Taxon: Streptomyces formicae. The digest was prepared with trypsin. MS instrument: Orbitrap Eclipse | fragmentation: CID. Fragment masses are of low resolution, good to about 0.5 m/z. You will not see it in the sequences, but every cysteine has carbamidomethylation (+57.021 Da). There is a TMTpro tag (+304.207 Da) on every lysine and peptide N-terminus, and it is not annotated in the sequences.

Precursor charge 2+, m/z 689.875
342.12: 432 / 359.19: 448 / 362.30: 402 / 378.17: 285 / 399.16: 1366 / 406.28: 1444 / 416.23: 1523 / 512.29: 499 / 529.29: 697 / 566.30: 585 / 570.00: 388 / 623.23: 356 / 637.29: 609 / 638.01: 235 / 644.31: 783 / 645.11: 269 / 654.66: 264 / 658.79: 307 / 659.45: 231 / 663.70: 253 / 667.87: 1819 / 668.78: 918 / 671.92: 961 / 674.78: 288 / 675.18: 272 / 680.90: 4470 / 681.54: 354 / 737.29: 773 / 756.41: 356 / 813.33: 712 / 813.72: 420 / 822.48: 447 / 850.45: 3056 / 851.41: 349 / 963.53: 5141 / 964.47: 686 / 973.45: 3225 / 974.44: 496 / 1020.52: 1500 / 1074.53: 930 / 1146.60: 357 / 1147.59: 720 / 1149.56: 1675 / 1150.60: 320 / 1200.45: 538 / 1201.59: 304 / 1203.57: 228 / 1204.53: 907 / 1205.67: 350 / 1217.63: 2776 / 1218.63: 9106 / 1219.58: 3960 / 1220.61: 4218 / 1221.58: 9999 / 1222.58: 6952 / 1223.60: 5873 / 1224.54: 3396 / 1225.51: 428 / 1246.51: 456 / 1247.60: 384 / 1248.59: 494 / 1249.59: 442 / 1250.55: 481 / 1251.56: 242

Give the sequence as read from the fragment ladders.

In neutral form, the 2+ precursor at m/z 689.875 has a mass of 1377.735 Da.

With water plus a proton (19.018) as the starting point, the y ladder from the C-terminus reads:
y 359.19: +340.17 = an unread stretch
y 416.23: +57.04 = G
y 529.29: +113.06 = L/I
y 756.41: +227.12 = possibly A + R, or L/I + N, or Q + V (order not shown)
y 973.45: +217.04 = possibly C(+57.02) + G (order not shown)
Spacing between the final y ion and MH+: 405.29 = T with the terminal +304.21

b ladder (N-terminus first), start = proton (1.007):
b1 406.28: +405.27 = T with the terminal +304.21
b2 566.30: +160.02 = C(+57.02)
b3 623.23: +56.93 = G
b 737.29: +114.06 = maybe N, or G + G
b 850.45: +113.16 = L/I
b 963.53: +113.08 = L/I
b 1020.52: +56.99 = G
b 1204.53: +184.01 = possibly A + L/I, or P + S (order not shown)
Gap from the last b ion to MH+ - H2O: 156.20 = R

Together the steps give TCG[gap 114.06]LLG[gap 184.01]R, with each open stretch written as its mass. L is written for L/I.

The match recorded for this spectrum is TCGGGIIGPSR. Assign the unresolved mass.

114.06 Da is GG, whose residues add up to 114.043.
184.01 Da is PS, whose residues add up to 184.085.
The whole peptide comes to 1377.736 Da, against 1377.735 measured.

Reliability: high
Peak annotations:
y3-NH3 342.12
y3 359.19
a1 378.17
y4-NH3 399.16
b1 406.28
y4 416.23
y5-NH3 512.29
y5 529.29
b2 566.30
b3 623.23
p-H2O++ 680.90
b5 737.29
y8 756.41
a6 822.48
b6 850.45
b6 isotope 851.41
b7 963.53
b7 isotope 964.47
y10 973.45
y10 isotope 974.44
b8 1020.52
b10 1204.53
b10 isotope 1205.67